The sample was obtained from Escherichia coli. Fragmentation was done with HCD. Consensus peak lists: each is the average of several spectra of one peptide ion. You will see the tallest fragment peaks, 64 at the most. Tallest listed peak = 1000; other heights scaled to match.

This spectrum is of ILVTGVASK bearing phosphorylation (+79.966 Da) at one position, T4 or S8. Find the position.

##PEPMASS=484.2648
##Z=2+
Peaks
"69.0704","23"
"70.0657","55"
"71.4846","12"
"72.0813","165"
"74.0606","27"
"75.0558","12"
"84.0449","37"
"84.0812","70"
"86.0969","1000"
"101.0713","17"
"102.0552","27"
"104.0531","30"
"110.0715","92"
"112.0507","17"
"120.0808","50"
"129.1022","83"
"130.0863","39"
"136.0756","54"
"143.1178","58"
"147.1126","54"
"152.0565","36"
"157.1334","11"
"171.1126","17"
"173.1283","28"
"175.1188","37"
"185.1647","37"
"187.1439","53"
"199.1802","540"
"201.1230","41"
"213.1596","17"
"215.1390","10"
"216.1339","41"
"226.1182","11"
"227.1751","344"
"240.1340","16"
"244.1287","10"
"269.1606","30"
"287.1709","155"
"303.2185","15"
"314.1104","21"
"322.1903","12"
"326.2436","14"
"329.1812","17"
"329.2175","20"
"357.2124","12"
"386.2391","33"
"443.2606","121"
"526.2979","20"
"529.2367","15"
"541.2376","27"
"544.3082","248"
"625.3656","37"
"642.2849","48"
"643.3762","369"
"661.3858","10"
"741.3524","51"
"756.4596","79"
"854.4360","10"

The location is S8: ILVTGVAS(ph)K. Placement on S8 fits y2 at 314.1104 and y5 at 541.2376; placement on T4 does not.

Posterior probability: 0.99
Matched peaks: 86.10 immonium L/I, 199.18 a2, 643.38 y7-98, 227.18 b2, 544.31 y6-98, 72.08 immonium V, 287.17 y3-98, 443.26 y5-98, 129.10 y1-18, 756.46 y8-98, 84.08 immonium K-17, 143.12 int. VA-28, 147.11 y1, 741.35 y7, 642.28 y6, 201.12 int. VT, 216.13 y2-98, 130.09 y1-17, 185.16 int. LV-28, 386.24 y4-98, 173.13 int. VT-28, 74.06 immonium T, 541.24 y5, 314.11 y2, 329.18 int. TGVA, 171.11 int. VA, 213.16 int. LV, 326.24 b3, 357.21 int. VTGV, 322.19 y7-98^2+, 854.44 y8